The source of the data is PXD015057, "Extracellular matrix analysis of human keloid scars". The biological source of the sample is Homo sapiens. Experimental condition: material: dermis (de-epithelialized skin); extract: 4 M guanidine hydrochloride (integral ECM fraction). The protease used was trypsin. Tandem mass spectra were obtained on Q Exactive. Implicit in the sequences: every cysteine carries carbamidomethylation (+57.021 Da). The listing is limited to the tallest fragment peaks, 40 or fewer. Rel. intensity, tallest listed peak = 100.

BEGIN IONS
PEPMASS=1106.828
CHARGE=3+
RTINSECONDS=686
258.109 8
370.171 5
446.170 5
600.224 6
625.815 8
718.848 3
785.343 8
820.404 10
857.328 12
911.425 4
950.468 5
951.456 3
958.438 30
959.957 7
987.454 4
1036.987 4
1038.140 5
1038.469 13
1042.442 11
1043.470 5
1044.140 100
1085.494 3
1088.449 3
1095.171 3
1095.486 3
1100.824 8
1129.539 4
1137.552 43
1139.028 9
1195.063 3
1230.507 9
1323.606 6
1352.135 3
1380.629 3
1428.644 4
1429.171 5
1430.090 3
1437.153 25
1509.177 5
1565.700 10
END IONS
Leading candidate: GMP[Oxidation]GSP[Oxidation]GGP[Oxidation]GSDGKP[Oxidation]GPP[Oxidation]GSQGESGRPGPP[Oxidation]GP[Oxidation]SGPR
Confidence: long shot, 35%
Interpreted peaks:
950.468,y10
625.815,y13++
718.848,y15++
911.425,y19++
959.957,y20++
1137.552,y24++
1195.063,y25++
1323.606,y28++
1352.135,y29++
1380.629,y30++
1437.153,y31++
1509.177,y33++
1565.700,y34++
1044.140,y34+++
446.170,b5
1230.507,b14
1428.644,y31-NH3++
1100.824,prec-H2O+++
258.109,int P[Oxidation]GS